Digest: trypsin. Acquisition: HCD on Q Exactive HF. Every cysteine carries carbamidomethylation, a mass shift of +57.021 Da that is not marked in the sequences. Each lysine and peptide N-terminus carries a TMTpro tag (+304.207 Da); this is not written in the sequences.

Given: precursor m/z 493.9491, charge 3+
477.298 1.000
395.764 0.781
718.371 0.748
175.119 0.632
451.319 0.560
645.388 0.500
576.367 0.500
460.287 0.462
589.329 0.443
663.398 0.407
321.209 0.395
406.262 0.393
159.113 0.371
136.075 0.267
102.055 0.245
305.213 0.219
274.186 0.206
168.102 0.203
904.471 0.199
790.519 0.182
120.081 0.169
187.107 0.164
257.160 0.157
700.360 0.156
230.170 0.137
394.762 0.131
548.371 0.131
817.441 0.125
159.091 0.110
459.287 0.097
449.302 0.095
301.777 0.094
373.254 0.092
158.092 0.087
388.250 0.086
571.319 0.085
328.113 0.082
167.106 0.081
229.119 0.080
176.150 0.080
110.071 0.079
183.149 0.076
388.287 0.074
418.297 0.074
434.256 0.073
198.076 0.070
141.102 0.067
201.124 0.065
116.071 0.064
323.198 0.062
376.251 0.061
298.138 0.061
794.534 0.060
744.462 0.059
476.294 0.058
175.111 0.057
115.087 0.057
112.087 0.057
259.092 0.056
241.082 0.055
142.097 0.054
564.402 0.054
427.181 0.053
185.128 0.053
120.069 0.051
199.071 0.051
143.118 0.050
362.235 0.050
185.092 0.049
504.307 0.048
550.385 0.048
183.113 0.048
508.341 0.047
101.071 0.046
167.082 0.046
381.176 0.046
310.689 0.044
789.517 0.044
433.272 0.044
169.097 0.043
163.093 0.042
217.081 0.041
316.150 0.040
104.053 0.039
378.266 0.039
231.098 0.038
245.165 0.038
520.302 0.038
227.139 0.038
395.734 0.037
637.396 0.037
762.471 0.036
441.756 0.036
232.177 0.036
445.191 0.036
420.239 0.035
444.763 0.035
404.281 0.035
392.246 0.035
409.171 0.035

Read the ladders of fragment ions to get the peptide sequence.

Converting the precursor at m/z 493.9491 (3+) to neutral mass gives 1478.825 Da.

In the y series, reading runs from the C-terminus and begins at water plus a proton (19.018):
y1 175.119: +156.101 = R
y2 274.186: +99.067 = V
y3 373.254: +99.068 = V
y4 460.287: +87.033 = S
y5 589.329: +129.042 = E
y6 718.371: +129.042 = E
y7 817.441: +99.070 = V
y8 904.471: +87.030 = S
The gap from the last y ion to the whole peptide (MH+) is 575.36, which corresponds to a gap that this step does not resolve

With a proton (1.007) as the starting point, the b ladder from the N-terminus reads:
b1 406.262: +405.255 = T with the terminal +304.21
b2 477.298: +71.036 = A
b3 576.367: +99.069 = V
b4 663.398: +87.031 = S
b5 762.471: +99.073 = V

Record: peptide TAVSVEESVVR, matched; mass 1478.827 Da, calculated.

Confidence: very high, 99%
Fragment annotation: y1 175.119, y2 274.186, y3 373.254, y4 460.287, y5 589.329, y6 718.371, y7 817.441, y8 904.471, b1 406.262, b2 477.298, b3 576.367, b4 663.398, b5 762.471, y1-NH3 158.092, y2-NH3 257.160, y5-H2O 571.319, y6-H2O 700.360, b2-H2O 459.287, b4-H2O 645.388, b5-H2O 744.462, a1 378.266, a2 449.302, a3 548.371, VS-CO internal 159.113, VS-H2O internal 169.097, VS internal 187.107, ES-H2O internal 199.071, VE-CO internal 201.124, ES internal 217.081, VE internal 229.119, EE-CO internal 231.098, EE-H2O internal 241.082, EE internal 259.092, SVE-H2O internal 298.138, SVE internal 316.150, SVEE internal 445.191, immonium E 102.055, immonium R-NH3 112.087, intact tag 305.213